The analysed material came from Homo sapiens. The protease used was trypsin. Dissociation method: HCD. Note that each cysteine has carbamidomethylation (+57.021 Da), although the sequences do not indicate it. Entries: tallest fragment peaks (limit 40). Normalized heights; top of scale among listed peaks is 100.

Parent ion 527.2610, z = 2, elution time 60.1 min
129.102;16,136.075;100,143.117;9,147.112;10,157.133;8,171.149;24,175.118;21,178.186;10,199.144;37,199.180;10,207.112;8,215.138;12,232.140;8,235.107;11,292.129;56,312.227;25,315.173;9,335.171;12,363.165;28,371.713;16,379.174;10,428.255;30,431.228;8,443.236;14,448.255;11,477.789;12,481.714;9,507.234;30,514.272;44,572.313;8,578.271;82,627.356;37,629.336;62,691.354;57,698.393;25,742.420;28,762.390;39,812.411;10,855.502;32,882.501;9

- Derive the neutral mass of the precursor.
  Multiplying (m/z − 1.00728) by 2 gives a neutral mass of 1052.507 Da.

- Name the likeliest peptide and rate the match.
    AGYALAQM(ox)GR | very strong, 99%

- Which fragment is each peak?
  175.118 y1 | 232.140 y2 | 379.174 y3 | 507.234 y4 | 578.271 y5 | 691.354 y6 | 762.390 y7 | 292.129 b3 | 363.165 b4 | 443.236 y4-CH4SO | 514.272 y5-CH4SO | 627.356 y6-CH4SO | 698.393 y7-CH4SO | 335.171 a4 | 207.112 int(YA-CO) | 235.107 int(YA) | 136.075 imm(Y)

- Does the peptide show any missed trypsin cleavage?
  None were missed.

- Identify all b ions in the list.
  b3 and b4.